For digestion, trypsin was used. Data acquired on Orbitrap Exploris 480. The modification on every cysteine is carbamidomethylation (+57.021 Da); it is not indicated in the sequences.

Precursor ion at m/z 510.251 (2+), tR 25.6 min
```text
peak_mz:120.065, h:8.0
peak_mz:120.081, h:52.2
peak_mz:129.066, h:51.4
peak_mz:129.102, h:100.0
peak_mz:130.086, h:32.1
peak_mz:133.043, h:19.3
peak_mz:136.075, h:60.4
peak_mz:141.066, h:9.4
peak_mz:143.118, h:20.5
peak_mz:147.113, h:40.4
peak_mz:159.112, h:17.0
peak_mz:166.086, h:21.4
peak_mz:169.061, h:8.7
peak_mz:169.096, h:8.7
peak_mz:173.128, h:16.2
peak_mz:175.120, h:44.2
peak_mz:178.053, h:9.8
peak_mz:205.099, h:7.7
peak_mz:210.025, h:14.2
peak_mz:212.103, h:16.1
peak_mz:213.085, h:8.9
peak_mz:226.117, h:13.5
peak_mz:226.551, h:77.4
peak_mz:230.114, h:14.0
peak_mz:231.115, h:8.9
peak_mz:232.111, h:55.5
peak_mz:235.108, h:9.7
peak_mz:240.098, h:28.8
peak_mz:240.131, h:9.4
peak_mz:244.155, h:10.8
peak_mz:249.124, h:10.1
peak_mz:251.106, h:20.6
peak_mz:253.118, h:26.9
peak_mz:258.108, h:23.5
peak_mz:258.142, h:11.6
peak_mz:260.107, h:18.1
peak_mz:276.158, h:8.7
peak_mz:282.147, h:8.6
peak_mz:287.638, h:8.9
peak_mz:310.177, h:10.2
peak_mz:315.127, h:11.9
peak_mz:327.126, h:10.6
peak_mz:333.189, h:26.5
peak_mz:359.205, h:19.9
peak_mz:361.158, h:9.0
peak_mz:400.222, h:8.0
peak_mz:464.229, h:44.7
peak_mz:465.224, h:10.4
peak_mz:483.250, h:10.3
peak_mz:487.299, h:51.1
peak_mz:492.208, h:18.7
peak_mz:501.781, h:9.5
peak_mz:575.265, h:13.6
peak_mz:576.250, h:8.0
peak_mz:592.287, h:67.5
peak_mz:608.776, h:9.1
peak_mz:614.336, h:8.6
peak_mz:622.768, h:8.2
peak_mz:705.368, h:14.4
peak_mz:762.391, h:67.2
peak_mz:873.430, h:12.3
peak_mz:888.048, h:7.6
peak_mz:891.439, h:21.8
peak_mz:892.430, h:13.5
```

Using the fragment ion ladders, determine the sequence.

In neutral form, the 2+ precursor at m/z 510.251 has a mass of 1018.487 Da.

y series | from C-terminus | start H2O + H+ (19.018):
y1 175.120: +156.102 = R
y3 333.189: +158.069 = maybe A + S, or G + T; order not shown
y4 464.229: +131.040 = M
y5 592.287: +128.058 = Q
y6 705.368: +113.081 = L/I
y7 762.391: +57.023 = G
y8 891.439: +129.048 = E
Mass difference, last y ion to MH+: 128.06 = maybe Q, or A + G; order not shown

b ions, from the N-terminus, starting at a proton (1.007):
b 129.066: +128.059 = maybe Q, or A + G; order not shown
b 258.108: +129.042 = E
b 315.127: +57.019 = G

From these steps alone: [128.059]EGLQM[158.069]R. Mass does not tell L from I, so L stands for either.

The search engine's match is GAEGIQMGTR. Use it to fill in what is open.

GA weighs 128.059, for the gap of 128.059.
GT weighs 158.069, for the gap of 158.069.
The whole peptide comes to 1018.487 Da, against 1018.487 measured.

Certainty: 99%
Identified fragments: y5 = 592.287, y7 = 762.391, b2 = 129.066, y4 = 464.229, y1 = 175.120, b3-H2O = 240.098, y3 = 333.189, b3 = 258.108, y8 = 891.439, y6 = 705.368, a3 = 230.114, y5-NH3 = 575.265, y8-H2O = 873.430, b4 = 315.127, y5-H2O²⁺ = 287.638